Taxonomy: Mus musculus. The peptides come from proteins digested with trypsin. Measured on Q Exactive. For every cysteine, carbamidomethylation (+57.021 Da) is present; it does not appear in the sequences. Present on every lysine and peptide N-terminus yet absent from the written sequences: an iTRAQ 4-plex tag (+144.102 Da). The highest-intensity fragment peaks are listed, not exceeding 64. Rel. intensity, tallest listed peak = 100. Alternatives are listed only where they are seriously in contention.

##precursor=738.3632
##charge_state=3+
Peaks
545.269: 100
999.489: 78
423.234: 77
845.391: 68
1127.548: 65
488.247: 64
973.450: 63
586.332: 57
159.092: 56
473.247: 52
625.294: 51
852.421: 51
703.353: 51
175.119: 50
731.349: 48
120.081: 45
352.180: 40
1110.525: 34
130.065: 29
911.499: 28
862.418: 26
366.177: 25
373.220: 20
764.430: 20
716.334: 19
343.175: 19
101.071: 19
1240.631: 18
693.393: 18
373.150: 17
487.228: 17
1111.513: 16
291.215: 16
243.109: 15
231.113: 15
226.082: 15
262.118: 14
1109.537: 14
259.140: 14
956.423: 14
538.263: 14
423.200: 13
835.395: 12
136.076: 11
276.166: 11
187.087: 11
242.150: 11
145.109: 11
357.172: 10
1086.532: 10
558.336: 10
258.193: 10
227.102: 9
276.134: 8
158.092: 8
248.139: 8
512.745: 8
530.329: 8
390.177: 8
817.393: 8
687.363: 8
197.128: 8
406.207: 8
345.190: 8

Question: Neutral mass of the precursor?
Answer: The neutral mass is 2212.068 Da, from (m/z − 1.00728) × 3.

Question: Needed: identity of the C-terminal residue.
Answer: R (arginine).

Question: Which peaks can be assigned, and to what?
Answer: {"101.071": "immonium Q", "120.081": "immonium F", "145.109": "whole tag", "158.092": "y1-NH3", "159.092": "immonium W", "175.119": "y1", "242.150": "QI internal", "243.109": "NQ internal", "248.139": "QF-CO internal", "258.193": "b1", "259.140": "y2-NH3", "262.118": "FN internal", "276.134": "QF internal", "276.166": "y2", "373.220": "b2", "390.177": "QFN internal", "406.207": "y3-NH3", "423.234": "y3", "488.247": "b3", "538.263": "y4", "545.269": "b4", "625.294": "y5", "703.353": "a5", "731.349": "b5", "817.393": "a6", "835.395": "y7-NH3", "845.391": "b6", "852.421": "y7", "956.423": "b7-NH3", "973.450": "b7", "999.489": "y8", "1086.532": "b8", "1109.537": "y9-H2O", "1110.525": "y9-NH3", "1127.548": "y9", "1240.631": "y10"}

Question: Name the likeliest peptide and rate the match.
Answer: LDDGWNQIQFNLSDFTR
Probability: 99%

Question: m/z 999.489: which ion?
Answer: m/z 999.489 corresponds to y8, i.e. the last 8 residues (FNLSDFTR), charge 1+.

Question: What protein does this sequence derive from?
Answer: Cilia- and flagella-associated protein 20 (Cfap20, Q8BTU1), residues 125 to 141.

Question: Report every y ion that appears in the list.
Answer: y1, y2, y3, y4, y5, y7, y8, y9 and y10.